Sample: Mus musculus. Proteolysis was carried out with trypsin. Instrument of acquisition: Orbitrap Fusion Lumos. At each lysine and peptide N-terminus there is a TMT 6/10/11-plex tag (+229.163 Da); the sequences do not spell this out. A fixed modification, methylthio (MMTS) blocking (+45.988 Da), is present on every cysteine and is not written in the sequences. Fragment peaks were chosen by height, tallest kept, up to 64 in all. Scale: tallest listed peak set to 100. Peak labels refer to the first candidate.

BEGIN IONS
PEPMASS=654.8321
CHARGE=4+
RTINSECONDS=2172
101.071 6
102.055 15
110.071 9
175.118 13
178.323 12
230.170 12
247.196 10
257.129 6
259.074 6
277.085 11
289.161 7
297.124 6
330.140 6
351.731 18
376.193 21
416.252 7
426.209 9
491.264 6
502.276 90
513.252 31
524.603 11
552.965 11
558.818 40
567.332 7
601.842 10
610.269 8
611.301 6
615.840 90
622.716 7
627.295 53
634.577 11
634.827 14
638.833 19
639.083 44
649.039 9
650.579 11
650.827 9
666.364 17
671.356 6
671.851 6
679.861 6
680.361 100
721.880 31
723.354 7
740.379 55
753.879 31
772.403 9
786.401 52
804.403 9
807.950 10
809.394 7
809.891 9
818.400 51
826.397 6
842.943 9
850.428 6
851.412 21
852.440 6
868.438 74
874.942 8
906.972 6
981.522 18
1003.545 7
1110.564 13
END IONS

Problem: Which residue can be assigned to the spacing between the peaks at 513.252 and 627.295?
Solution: The difference is 114.043, which corresponds to asparagine (N), residue mass 114.043.

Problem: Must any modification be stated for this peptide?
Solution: No, none to report.

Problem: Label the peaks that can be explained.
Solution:
175.118  y1 +R
289.161  y2 +N
376.193  y3 +S
513.252  y4 +H
257.129  y4^2
627.295  y5 +N
740.379  y6 +L
868.438  y7 +Q
981.522  y8 +I
491.264  y8^2
1110.564  y9 +E
874.942  b11^2
610.269  y5-NH3
723.354  y6-NH3
850.428  y7-H2O
851.412  y7-NH3
426.209  y7-NH3^2
809.891  b10-NH3^2
650.579  p-NH3^4
101.071  imm. Q
102.055  imm. E
110.071  imm. H
230.170  intact tag
650.827  p-NH3^4 iso1

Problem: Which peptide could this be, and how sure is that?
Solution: KMEGDLNEMEIQLNHSNR
ID confidence: 90%